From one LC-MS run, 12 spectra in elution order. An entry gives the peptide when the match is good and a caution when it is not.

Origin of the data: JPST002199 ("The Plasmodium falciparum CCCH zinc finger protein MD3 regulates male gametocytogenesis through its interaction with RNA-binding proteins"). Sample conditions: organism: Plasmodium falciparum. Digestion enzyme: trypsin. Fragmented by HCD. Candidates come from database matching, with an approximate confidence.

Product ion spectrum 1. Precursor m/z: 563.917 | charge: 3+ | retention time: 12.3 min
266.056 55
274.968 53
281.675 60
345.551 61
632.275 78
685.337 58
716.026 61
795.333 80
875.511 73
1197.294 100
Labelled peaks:
| m/z | ion |
|---|---|
| 632.275 | y5 |
| 795.333 | b7 |
ID: EGHKNDNVYNNNDR picked at isotope +1
Chance of being right: 0.55

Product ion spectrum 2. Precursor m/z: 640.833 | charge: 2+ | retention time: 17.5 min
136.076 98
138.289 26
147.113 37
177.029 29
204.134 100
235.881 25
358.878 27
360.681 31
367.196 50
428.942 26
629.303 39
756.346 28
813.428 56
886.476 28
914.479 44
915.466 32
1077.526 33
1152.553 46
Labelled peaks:
| m/z | ion |
|---|---|
| 147.113 | y1 |
| 204.134 | y2 |
| 367.196 | y3 |
| 629.303 | b6 |
| 813.428 | b8 |
| 914.479 | b9 |
| 1077.526 | b10 |
| 886.476 | a9 |
| 136.076 | immonium Y |
ID: RAEANSLATYGK
Chance of being right: 0.90
Monoisotopic mass: 1279.6521 Da
Intensity explained: 64%
Cleavages seen: 5 of 11

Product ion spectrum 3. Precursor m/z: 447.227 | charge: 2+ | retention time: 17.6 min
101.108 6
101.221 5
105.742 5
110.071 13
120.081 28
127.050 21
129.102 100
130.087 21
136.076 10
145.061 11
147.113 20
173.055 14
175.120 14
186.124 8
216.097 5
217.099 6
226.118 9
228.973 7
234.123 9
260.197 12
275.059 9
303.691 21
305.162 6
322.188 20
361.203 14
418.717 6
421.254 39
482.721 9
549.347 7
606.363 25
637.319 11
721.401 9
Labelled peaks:
| m/z | ion |
|---|---|
| 175.120 | y1 |
| 322.188 | y2 |
| 421.254 | y3 |
| 549.347 | y4 |
| 606.363 | y5 |
| 303.691 | y5²⁺ |
| 721.401 | y6 |
| 361.203 | y6²⁺ |
| 418.717 | y7²⁺ |
| 173.055 | b2 |
| 305.162 | y2-NH3 |
| 145.061 | a2 |
| 186.124 | int GK |
| 101.108 | immonium K |
| 120.081 | immonium F |
ID: GDDGKVFR
Chance of being right: 0.99
Monoisotopic mass: 892.4403 Da
Intensity explained: 46%
Cleavages seen: 7 of 7

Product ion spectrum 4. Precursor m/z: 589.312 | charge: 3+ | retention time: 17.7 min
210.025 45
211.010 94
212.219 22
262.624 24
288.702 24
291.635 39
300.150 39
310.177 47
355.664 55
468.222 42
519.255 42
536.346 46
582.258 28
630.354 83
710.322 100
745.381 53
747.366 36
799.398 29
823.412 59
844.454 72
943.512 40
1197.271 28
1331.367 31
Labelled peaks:
| m/z | ion |
|---|---|
| 630.354 | y7 |
| 745.381 | y8 |
| 844.454 | y9 |
| 943.512 | y10 |
| 468.222 | b5 |
| 582.258 | b6 |
| 291.635 | b6²⁺ |
| 710.322 | b7 |
| 355.664 | b7²⁺ |
| 823.412 | b8 |
ID: HASTANQLVVDGPSKGGK
Chance of being right: 0.90
Monoisotopic mass: 1764.9119 Da
Intensity explained: 53%
Cleavages seen: 7 of 17

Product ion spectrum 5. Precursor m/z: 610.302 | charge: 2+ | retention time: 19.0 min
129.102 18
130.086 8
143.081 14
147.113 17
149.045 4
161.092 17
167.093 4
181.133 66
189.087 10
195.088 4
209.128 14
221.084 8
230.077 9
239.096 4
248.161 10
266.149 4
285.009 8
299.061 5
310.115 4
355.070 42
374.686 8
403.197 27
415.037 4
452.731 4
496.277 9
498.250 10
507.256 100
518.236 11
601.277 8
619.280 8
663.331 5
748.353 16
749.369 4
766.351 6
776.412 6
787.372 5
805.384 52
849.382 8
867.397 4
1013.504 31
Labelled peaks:
| m/z | ion |
|---|---|
| 147.113 | y1 |
| 663.331 | y6 |
| 776.412 | y7 |
| 230.077 | b2 |
| 129.102 | y1-H2O |
| 130.086 | y1-NH3 |
| 601.277 | precursor-NH3²⁺ |
ID: DNNVIVSDTNK picked at isotope +1
Chance of being right: 0.55

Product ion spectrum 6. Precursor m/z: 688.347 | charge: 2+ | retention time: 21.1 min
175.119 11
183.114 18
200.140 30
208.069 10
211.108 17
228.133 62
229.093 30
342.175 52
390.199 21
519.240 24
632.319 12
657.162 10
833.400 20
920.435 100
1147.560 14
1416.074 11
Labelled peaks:
| m/z | ion |
|---|---|
| 390.199 | y3 |
| 519.240 | y4 |
| 632.319 | y5 |
| 833.400 | y7 |
| 920.435 | y8 |
| 1147.560 | y10 |
| 228.133 | b2 |
| 342.175 | b3 |
| 211.108 | b2-NH3 |
| 200.140 | a2 |
| 229.093 | int NN |
ID: INNISSNIENEK picked at isotope +1
Chance of being right: 0.99
Monoisotopic mass: 1373.6787 Da
Intensity explained: 86%
Cleavages seen: 7 of 11

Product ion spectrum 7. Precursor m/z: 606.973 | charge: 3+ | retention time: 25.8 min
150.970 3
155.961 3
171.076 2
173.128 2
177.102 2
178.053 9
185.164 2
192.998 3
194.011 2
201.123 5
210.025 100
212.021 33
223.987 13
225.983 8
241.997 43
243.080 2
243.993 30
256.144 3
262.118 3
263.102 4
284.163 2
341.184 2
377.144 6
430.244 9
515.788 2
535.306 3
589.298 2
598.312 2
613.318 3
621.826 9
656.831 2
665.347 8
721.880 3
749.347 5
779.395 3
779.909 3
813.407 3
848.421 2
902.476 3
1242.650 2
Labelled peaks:
| m/z | ion |
|---|---|
| 430.244 | y3 |
| 902.476 | y7 |
| 515.788 | y8²⁺ |
| 1242.650 | y10 |
| 621.826 | y10²⁺ |
| 665.347 | y11²⁺ |
| 721.880 | y12²⁺ |
| 779.395 | y13²⁺ |
| 262.118 | b3 |
| 377.144 | b4 |
| 613.318 | y10-NH3²⁺ |
| 656.831 | y11-NH3²⁺ |
ID: GGFDISPDKTNEKPWK
Chance of being right: 0.90
Monoisotopic mass: 1817.8948 Da
Intensity explained: 15%
Cleavages seen: 7 of 15

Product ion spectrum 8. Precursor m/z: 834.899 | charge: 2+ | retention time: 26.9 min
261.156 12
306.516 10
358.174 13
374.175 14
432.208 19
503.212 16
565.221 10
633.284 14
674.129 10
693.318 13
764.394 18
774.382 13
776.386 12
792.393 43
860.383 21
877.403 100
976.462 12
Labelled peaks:
| m/z | ion |
|---|---|
| 261.156 | y2 |
| 633.284 | y5 |
| 877.403 | y7 |
| 976.462 | y8 |
| 432.208 | b4 |
| 693.318 | b6 |
| 792.393 | b7 |
| 358.174 | y3-NH3 |
| 860.383 | y7-NH3 |
| 774.382 | b7-H2O |
| 764.394 | a7 |
| 503.212 | int PFEE |
ID: KSTDNFVPFEENNK
Chance of being right: 0.90
Monoisotopic mass: 1667.7791 Da
Intensity explained: 84%
Cleavages seen: 5 of 13

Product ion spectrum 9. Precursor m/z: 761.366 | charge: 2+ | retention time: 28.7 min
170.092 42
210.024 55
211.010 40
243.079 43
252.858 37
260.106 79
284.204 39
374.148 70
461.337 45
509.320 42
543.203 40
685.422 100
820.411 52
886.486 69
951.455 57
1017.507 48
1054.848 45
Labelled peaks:
| m/z | ion |
|---|---|
| 685.422 | y6 |
| 886.486 | y8 |
| 260.106 | b2 |
| 374.148 | b3 |
| 243.079 | b2-NH3 |
ID: MQNMMSNPQLISK
Chance of being right: 0.85
Monoisotopic mass: 1520.7149 Da
Intensity explained: 40%
Cleavages seen: 4 of 12

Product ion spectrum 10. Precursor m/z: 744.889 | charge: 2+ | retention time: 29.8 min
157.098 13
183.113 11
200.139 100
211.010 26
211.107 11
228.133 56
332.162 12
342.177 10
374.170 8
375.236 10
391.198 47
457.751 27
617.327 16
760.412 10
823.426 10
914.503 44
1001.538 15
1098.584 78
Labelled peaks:
| m/z | ion |
|---|---|
| 617.327 | y5 |
| 914.503 | y8 |
| 457.751 | y8²⁺ |
| 1001.538 | y9 |
| 1098.584 | y10 |
| 228.133 | b2 |
| 391.198 | b3 |
| 211.107 | b2-NH3 |
| 374.170 | b3-NH3 |
| 200.139 | a2 |
| 342.177 | int INN |
ID: NLYPSPSINNIEK
Chance of being right: 0.90
Monoisotopic mass: 1487.7620 Da
Intensity explained: 82%
Cleavages seen: 5 of 12

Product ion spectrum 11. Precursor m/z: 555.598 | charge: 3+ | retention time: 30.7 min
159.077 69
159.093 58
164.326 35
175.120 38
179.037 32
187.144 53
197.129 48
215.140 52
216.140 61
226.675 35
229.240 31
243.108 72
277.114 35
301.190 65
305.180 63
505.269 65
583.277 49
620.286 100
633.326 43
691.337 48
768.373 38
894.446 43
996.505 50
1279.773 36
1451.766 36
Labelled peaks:
| m/z | ion |
|---|---|
| 305.180 | y3 |
| 505.269 | y5 |
| 620.286 | y6 |
| 691.337 | y7 |
| 583.277 | b4 |
ID: KFC[Carbamidomethyl]FINYADAESAK picked at isotope +1
Chance of being right: 0.90
Monoisotopic mass: 1662.7712 Da
Intensity explained: 26%
Cleavages seen: 5 of 13

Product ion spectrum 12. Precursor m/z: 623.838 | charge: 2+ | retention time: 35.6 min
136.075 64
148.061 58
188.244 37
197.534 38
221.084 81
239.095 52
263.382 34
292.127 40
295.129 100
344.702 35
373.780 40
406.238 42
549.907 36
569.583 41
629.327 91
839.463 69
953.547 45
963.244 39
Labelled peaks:
| m/z | ion |
|---|---|
| 148.061 | y1 |
| 295.129 | y2 |
| 629.327 | b6 |
| 839.463 | b8 |
ID: TGIKDNPLIFE
Chance of being right: 0.90
Monoisotopic mass: 1245.6605 Da
Intensity explained: 34%
Cleavages seen: 4 of 10